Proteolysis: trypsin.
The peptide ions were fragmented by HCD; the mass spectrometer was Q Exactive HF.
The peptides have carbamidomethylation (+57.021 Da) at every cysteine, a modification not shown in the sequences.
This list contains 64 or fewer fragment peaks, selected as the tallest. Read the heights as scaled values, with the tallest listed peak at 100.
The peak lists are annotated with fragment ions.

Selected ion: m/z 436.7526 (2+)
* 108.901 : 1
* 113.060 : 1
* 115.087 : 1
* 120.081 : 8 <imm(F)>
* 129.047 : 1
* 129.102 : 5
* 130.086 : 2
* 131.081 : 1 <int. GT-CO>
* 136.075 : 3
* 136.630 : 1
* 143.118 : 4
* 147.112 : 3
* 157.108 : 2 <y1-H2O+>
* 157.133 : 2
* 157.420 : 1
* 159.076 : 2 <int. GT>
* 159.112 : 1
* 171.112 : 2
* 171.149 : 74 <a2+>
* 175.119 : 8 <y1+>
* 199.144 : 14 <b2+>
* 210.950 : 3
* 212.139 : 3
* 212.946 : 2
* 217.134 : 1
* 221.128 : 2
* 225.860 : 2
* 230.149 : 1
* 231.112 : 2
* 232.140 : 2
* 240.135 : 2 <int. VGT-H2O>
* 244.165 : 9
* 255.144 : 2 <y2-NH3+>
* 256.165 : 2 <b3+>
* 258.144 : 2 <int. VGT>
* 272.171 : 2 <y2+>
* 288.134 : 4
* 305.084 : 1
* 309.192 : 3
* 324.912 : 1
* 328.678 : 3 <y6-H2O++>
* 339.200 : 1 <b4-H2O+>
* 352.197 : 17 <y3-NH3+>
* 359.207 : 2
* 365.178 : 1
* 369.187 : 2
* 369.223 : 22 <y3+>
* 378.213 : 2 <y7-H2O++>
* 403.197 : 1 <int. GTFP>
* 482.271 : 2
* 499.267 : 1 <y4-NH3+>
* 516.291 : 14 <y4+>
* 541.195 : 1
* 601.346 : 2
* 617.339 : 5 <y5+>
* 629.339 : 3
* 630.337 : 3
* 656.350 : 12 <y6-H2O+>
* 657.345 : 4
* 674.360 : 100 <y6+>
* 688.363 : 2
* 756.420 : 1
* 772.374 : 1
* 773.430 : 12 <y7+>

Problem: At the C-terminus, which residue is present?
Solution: R, arginine.

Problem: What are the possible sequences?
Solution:
1. VVGTFPPR (99%)

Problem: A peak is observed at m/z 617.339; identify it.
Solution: That peak, m/z 617.339, is y5+: the last 5 residues (TFPPR), charge 1+.

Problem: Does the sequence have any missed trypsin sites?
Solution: Missed cleavages: none.